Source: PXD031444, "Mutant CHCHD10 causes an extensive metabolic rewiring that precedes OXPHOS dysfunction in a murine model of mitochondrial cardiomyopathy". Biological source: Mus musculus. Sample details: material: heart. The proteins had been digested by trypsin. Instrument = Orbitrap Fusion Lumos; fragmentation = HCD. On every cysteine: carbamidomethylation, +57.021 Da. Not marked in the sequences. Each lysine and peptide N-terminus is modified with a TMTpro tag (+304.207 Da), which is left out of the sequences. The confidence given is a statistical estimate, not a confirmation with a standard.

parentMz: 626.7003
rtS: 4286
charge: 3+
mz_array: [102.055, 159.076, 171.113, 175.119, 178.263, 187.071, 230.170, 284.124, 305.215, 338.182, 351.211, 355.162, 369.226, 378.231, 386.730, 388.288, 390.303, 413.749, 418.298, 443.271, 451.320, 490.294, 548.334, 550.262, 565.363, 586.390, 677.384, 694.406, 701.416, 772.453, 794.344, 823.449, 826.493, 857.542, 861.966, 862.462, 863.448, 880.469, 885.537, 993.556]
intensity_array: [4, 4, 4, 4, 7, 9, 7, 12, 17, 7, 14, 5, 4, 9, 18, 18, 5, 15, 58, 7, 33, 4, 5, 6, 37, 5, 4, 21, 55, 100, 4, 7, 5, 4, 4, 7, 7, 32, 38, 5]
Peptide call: LPAN[Deamidated]ALLGEENK
Match confidence: near certain, 99%
Mods: deamidation on N4
Chemical formula: C71[13C]14H142N16[15N]4O26
Precursor mass error: +1.9 ppm
Matched intensity: 78%
Precursor neutral mass: 1877.079 Da
Order taken from the database: P2-A3
Annotation: immonium E 102.055 | int(AN[Deamidated]-CO) 159.076 | int(LG) 171.113 | int(AN[Deamidated]) 187.071 | int(PAN[Deamidated]) 284.124 | intact tag 305.215 | int(PAN[Deamidated]A) 355.162 | a1 390.303 | b1 418.298 | y1 451.320 | y2-NH3 548.334 | y2 565.363 | b3 586.390 | y3-NH3 677.384 | y3 694.406 | b4 701.416 | b5 772.453 | y4 823.449 | a6 857.542 | y5-H2O 862.462 | y5-NH3 863.448 | y5 880.469 | b6 885.537 | y6 993.556